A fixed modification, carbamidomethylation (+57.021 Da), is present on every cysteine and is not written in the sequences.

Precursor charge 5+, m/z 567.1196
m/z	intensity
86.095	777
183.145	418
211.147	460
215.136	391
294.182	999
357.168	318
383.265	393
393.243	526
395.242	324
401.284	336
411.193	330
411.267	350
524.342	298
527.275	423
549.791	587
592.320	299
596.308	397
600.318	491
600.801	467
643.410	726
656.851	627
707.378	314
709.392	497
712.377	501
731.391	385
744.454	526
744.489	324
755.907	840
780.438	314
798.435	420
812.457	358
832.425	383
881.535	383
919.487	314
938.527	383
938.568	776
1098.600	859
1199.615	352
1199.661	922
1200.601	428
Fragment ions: 401.284 is y_3 | 643.410 is y_5 | 744.454 is y_6 | 881.535 is y_7 | 938.527 is y_8 | 549.791 is y_9++ | 1199.615 is y_10 | 600.318 is y_10++ | 656.851 is y_11++ | 707.378 is y_12++ | 755.907 is y_13++ | 812.457 is y_14++ | 527.275 is b_5 | 798.435 is b_8 | 709.392 is b_7-H2O | 780.438 is b_8-H2O | 215.136 is int(LT) | 524.342 is int(PLTVL) | 86.095 is Imm-L/I
Top hit: VQELGLSAPLTVLPTITCGHTIEILR
Est. probability: 0.99
Also possible: none
Molecular formula: C126H215N33O38S
Precursor mass error: -0.4 ppm
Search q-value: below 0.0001
Species: Homo sapiens
Precursor neutral mass: 2830.562 Da

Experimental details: The sample is from Homo sapiens. Sample details: material: induced pluripotent stem cells; strain: 32R1-P32. Cleaved with trypsin. Run on TripleTOF 5600.